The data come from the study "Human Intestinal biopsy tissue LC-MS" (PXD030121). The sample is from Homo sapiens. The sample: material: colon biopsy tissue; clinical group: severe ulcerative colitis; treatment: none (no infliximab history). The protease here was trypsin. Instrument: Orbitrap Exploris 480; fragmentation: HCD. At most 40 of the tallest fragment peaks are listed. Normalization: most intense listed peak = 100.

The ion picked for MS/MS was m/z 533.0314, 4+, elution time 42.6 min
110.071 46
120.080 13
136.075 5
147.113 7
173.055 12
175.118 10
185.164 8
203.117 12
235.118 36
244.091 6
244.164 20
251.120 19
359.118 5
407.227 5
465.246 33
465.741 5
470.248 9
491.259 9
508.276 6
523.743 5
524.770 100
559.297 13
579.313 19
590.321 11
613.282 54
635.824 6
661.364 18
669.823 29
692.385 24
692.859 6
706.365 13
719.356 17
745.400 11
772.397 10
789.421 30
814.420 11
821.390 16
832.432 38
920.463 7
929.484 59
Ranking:
#1 IEQFHSRPDDIVIATYPK	0.90
Calculated monoisotopic mass: 2128.0953 Da; Precursor mass error: +0.6 ppm; Explained intensity: 29%; Cleavages seen: 8 of 17; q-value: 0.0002; Order not shown by the fragments: I1-D10
Identified fragments:
110.071 46 immonium H
120.080 13 immonium F
136.075 5 immonium Y
147.113 7 y1
173.055 12 unknown
175.118 10 unknown
185.164 8 unknown
203.117 12 unknown
235.118 36 unknown
244.091 6 unknown
244.164 20 y2
251.120 19 unknown
359.118 5 unknown
407.227 5 y3
465.246 33 unknown
465.741 5 unknown
470.248 9 unknown
491.259 9 unknown
508.276 6 y4
523.743 5 unknown
524.770 100 unknown
559.297 13 unknown
579.313 19 y5
590.321 11 unknown
613.282 54 b10++
635.824 6 unknown
661.364 18 unknown
669.823 29 b11++
692.385 24 unknown
692.859 6 unknown
706.365 13 unknown
719.356 17 b12++
745.400 11 unknown
772.397 10 unknown
789.421 30 unknown
814.420 11 unknown
821.390 16 unknown
832.432 38 unknown
920.463 7 unknown
929.484 59 unknown